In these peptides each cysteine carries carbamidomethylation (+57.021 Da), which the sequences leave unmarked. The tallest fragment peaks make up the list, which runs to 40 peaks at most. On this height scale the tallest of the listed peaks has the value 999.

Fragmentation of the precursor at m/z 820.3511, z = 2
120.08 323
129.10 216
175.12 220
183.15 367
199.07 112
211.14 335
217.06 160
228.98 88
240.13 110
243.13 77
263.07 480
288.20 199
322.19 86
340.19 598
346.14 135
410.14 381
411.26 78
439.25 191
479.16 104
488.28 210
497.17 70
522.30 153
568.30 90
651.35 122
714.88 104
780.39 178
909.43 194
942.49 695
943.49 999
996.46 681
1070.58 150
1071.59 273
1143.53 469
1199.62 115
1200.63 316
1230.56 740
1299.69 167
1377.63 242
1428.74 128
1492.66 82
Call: M[+15.9949]DFSFSEEESLFR
Probability correct: 0.99
Mods: oxidation on M1
Molecular formula: C72H102N16O26S
Calculated mass: 1638.6872 Da
Precursor error: +0.3 ppm
Matched intensity: 46%
Order not shown by the fragments: S10-L11
Identified fragments:
y1 175.12
y2 322.19
y4 522.30
y5 651.35
y6 780.39
y7 909.43
y8 996.46
y9 1143.53
y10 1230.56
y11 1377.63
y12 1492.66
b2 263.07
b3 410.14
b4 497.17
b2-CH4SO 199.07
b3-CH4SO 346.14
b4-H2O 479.16
Imm-F 120.08

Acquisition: Recorded for this sample: organism: Metallosphaera javensis; material: whole cells; treatment: none (host monoculture). Proteins were digested with trypsin. Instrument used: Orbitrap Exploris 480. Fragmentation used: HCD.